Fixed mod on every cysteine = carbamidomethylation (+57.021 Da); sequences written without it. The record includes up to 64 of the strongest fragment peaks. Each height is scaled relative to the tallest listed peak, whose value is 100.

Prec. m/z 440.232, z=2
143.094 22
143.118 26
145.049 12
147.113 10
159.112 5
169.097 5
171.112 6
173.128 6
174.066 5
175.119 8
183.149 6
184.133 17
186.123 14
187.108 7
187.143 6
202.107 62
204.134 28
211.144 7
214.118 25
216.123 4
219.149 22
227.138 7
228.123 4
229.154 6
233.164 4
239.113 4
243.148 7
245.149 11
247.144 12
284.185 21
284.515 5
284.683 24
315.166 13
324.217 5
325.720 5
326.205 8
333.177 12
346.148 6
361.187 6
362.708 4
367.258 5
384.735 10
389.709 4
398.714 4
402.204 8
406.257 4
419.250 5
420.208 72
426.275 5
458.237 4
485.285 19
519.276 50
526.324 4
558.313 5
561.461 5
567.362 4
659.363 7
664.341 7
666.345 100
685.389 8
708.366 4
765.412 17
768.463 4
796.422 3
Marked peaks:
y1 +K	147.113
y2 +G	204.134
y3 +E	333.177
y4 +S	420.208
y5 +V	519.276
y6 +F	666.345
y7 +V	765.412
b2 +[Carbamyl]-AV	214.118
b3 +F	361.187
y2-17	187.108
y3-18	315.166
a2	186.123
int(VF-28)	219.149
int(VF)	247.144
Putative IDs:
1. [Carbamyl]-AVFVSEGK 0.99
Molecular formula: C39H62N10O13
Explained intensity: 47%
Bond coverage: 7 of 7
Source protein: Coronin-1A (CORO1A, P31146)
Position in protein: 226-233
Taxon: Homo sapiens

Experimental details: Organism(s): Homo sapiens. The sample: strain: NB4; material: cells; medium: RPMI-1640; method: label-free nanoLC-MS/MS, Q Exactive, Top10 HCD. Protease used: trypsin. Fragmentation: HCD.